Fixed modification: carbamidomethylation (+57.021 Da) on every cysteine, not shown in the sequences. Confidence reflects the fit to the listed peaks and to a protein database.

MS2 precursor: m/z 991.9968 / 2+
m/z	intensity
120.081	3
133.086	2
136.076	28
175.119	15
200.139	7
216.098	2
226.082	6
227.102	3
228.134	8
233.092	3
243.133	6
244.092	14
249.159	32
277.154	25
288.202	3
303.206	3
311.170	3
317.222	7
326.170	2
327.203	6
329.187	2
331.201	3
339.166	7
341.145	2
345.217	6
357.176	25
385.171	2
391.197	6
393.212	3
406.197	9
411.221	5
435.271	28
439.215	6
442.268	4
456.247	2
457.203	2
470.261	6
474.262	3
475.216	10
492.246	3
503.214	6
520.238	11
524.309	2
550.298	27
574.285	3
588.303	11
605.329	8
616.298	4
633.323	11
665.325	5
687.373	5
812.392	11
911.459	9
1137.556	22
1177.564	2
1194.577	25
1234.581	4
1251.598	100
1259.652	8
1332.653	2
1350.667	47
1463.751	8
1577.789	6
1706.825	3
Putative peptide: YLENLVGGPEVFDDFLR (0.99)
Modified residues: none | Chemical formula: C92H135N21O28 | Calculated mass: 1981.9785 Da | Error: +0.3 ppm | Cleavages seen: 14 of 16 | Residues the ladder does not order: Y1-L2, P9-E10
Ion assignments:
mz,ion
175.119,y1
288.202,y2
435.271,y3
550.298,y4
665.325,y5
812.392,y6
911.459,y7
1137.556,y9
1194.577,y10
1251.598,y11
1350.667,y12
1463.751,y13
1577.789,y14
1706.825,y15
277.154,b2
406.197,b3
520.238,b4
633.323,b5
1234.581,y11-17
1332.653,y12-18
503.214,b4-17
616.298,b5-17
249.159,a2
492.246,a4
605.329,a5
200.139,int. NL-28
216.098,int. EN-28
226.082,int. EN-18
227.102,int. PE
228.134,int. NL
243.133,int. LE
244.092,int. EN
311.170,int. VGGP
326.170,int. PEV
327.203,int. NLV
339.166,int. LEN-18
341.145,int. GGPE
357.176,int. LEN
456.247,int. ENLV
470.261,int. LENL
120.081,Imm-F
136.076,Imm-Y

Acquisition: The study covers Spodoptera frugiperda and Trichoplusia ni. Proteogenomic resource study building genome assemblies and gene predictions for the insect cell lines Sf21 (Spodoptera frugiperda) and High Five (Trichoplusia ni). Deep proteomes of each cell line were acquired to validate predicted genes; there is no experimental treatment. The sample: strain: Sf21; material: cells; extract: tryptic peptides, high pH reversed-phase prefractionated; method: MaxQuant Andromeda peak list, HCD FTMS. Digest: trypsin. The peak lists were processed by MaxQuant, which moves fragments of known charge to their 1+ m/z.